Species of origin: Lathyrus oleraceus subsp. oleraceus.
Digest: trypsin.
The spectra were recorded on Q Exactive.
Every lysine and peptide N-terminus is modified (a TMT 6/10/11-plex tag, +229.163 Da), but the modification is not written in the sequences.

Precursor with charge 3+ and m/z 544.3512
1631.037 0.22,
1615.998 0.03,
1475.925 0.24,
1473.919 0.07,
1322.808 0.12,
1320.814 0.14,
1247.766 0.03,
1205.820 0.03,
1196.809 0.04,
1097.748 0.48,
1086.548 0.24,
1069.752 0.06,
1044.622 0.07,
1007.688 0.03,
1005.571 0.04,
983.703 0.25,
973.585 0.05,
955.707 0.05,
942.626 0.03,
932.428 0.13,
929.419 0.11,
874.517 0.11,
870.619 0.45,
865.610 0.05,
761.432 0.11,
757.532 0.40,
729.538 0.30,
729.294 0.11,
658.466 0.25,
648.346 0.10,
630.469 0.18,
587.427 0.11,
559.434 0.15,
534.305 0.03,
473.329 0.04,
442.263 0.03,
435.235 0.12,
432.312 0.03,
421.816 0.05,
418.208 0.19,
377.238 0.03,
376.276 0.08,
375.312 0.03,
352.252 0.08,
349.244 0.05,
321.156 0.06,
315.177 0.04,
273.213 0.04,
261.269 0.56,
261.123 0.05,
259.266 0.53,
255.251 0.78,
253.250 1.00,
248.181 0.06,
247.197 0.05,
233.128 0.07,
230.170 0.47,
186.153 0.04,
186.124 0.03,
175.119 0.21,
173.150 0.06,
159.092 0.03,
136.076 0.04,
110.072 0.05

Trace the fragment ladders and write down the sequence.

The precursor at m/z 544.3512, charge 3+, has a neutral mass of 1630.032 Da.

y ladder (C-terminus first), start = water + proton (19.018):
y1 175.119: +156.101 = R
y3 435.235: +260.116 = a gap (could be L/I + M(+15.99), or P + Y, in either order)
y4 534.305: +99.070 = V
y5 648.346: +114.041 = N
y6 761.432: +113.086 = L/I
y7 874.517: +113.085 = L/I
y8 973.585: +99.068 = V
y9 1044.622: +71.037 = A
What remains between the final y ion and the whole peptide (MH+)? 586.42 = K(+229.16) with the terminal +229.16

Beginning at a proton (1.007), read the b ions from the N-terminus:
b1 587.427: +586.420 = K(+229.16) with the terminal +229.16
b2 658.466: +71.039 = A
b3 757.532: +99.066 = V
b4 870.619: +113.087 = L/I
b5 983.703: +113.084 = L/I
b6 1097.748: +114.045 = N
b7 1196.809: +99.061 = V
What is left from the last b ion to MH+ less water: 416.22 = a gap that this step does not resolve

Combined: KAVLLNV<gap 260.116>R. These steps give only the mass of each gap. Each L may be isoleucine.

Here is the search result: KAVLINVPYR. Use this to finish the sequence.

The gap of 260.116 is PY, calculated 260.116.
Calculated mass 1630.034 Da; observed 1630.032 Da.

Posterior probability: 0.99
Fragment ions:
m/z 136.08: immonium Y
m/z 175.12: y1
m/z 230.17: cleaved tag
m/z 321.16: y2-NH3
m/z 418.21: y3-NH3
m/z 435.24: y3
m/z 534.31: y4
m/z 559.43: a1
m/z 587.43: b1
m/z 630.47: a2
m/z 648.35: y5
m/z 658.47: b2
m/z 729.54: a3
m/z 757.53: b3
m/z 761.43: y6
m/z 870.62: b4
m/z 874.52: y7
m/z 955.71: a5
m/z 973.59: y8
m/z 983.70: b5
m/z 1044.62: y9
m/z 1069.75: a6
m/z 1097.75: b6
m/z 1196.81: b7
m/z 1631.04: parent